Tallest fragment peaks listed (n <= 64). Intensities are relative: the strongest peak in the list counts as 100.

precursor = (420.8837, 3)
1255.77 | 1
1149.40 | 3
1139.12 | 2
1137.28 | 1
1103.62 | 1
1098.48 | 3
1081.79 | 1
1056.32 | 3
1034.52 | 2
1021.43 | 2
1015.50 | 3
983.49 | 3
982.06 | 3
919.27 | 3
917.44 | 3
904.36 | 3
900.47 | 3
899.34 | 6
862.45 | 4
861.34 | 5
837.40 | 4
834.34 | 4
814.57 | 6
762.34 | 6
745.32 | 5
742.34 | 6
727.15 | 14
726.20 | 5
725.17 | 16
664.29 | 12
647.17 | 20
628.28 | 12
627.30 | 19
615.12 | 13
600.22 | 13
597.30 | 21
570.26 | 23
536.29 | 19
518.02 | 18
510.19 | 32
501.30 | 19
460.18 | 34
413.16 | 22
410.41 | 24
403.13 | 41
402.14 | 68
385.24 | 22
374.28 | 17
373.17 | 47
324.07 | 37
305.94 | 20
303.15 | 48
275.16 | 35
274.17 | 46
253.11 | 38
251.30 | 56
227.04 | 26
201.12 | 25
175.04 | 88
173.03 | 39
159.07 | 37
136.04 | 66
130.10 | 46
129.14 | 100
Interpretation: EEMQKGGTPKR, likely
Neutral mass: 1259.629 Da
Annotated peaks:
  175.04 y1
  201.12 y3^2
  251.30 y4^2
  303.15 y2
  324.07 b5^2
  501.30 y4
  518.02 b4
  597.30 y6-H2O
  615.12 y6
  742.34 b7-H2O
  861.34 b8

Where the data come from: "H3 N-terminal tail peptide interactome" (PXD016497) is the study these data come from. Organism: Xenopus laevis. Sample conditions: material: egg extract; extract: biotinylated H3.3 N-terminal tail peptide pull-down, streptavidin beads. The proteins had been digested by trypsin. Tandem mass spectra were obtained on Orbitrap Fusion by means of HCD fragmentation. Fragment tolerance: 0.5 m/z.